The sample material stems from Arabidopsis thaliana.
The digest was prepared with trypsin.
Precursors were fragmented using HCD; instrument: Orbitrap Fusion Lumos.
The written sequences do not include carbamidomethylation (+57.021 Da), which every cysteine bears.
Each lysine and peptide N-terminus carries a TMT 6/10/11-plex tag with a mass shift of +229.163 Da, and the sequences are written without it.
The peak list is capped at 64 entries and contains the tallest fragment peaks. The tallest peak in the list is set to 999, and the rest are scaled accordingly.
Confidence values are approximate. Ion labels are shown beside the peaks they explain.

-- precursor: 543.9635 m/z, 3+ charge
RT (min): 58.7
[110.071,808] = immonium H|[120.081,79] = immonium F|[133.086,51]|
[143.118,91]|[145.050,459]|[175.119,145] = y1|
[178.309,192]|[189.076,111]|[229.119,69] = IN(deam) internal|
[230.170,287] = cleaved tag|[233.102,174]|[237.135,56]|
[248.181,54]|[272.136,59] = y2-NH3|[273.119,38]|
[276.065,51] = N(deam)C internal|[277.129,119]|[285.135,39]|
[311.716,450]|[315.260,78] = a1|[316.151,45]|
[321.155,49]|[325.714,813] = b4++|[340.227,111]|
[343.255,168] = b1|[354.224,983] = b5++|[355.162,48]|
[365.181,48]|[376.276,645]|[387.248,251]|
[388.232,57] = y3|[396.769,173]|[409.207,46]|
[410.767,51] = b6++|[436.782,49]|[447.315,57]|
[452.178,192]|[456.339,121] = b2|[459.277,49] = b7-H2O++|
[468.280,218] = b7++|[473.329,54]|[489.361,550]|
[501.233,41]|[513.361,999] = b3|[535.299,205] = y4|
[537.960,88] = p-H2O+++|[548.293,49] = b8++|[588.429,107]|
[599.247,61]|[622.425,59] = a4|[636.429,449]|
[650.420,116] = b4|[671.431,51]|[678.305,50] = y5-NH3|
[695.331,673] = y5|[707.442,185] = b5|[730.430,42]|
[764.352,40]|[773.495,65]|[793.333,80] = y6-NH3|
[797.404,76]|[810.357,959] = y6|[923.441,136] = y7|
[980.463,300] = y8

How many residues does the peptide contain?
Peptide length = 12 residues.

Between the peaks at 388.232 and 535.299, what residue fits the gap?
Here the gap is 147.067, a match for phenylalanine (F) with its residue mass of 147.068.

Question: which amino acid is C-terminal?
R, arginine.

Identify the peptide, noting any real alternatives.
IIGHGIN(deam)CFVNR (99%)

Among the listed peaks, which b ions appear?
b1, b2, b3, b4, b5, b6, b7 and b8.

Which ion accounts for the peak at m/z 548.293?
What appears at m/z 548.293 is b8++, namely the first 8 residues (IIGHGINC), charge 2+.